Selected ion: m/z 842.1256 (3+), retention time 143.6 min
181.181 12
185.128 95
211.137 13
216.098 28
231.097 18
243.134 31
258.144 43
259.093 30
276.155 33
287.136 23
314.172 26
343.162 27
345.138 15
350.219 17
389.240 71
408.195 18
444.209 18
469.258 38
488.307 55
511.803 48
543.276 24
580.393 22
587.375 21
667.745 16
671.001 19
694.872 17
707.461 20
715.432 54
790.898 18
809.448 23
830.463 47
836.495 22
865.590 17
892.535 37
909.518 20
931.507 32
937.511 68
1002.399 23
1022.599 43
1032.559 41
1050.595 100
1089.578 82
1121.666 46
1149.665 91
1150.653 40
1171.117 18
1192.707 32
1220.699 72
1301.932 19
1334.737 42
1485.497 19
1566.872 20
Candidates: {"ALEEPLRQIVANTGTTDGAVVLEK": "99%"}
Modifications: none | Elemental formula: C109H186N30O38 | Calculated mass: 2523.3544 Da | Neutral mass: 2523.355 Da
Labelled peaks: 276.155 y2 +EK; 389.240 y3 +L; 488.307 y4 +V; 587.375 y5 +V; 715.432 y7 +GA; 830.463 y8 +D; 931.507 y9 +T; 1032.559 y10 +T; 1089.578 y11 +G; 185.128 b2 +AL; 314.172 b3 +E; 809.448 b7; 937.511 b8 +Q; 469.258 b8++; 1050.595 b9 +I; 1149.665 b10 +V; 1220.699 b11 +A; 1334.737 b12 +N; 258.144 y2-H2O; 909.518 a8; 1022.599 a9; 1121.666 a10; 1192.707 a11; 216.098 int NT; 231.097 int EE-CO; 243.134 int LE; 259.093 int EE; 287.136 int ANT; 343.162 int DGAV; 345.138 int TDGA

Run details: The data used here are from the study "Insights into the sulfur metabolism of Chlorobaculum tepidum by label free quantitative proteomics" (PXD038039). The sample was prepared from Chlorobaculum tepidum TLS. Conditions of this sample: material: whole cell lysate; time: 40 hours post incubation. Digest: trypsin. Fragment ions were generated by HCD.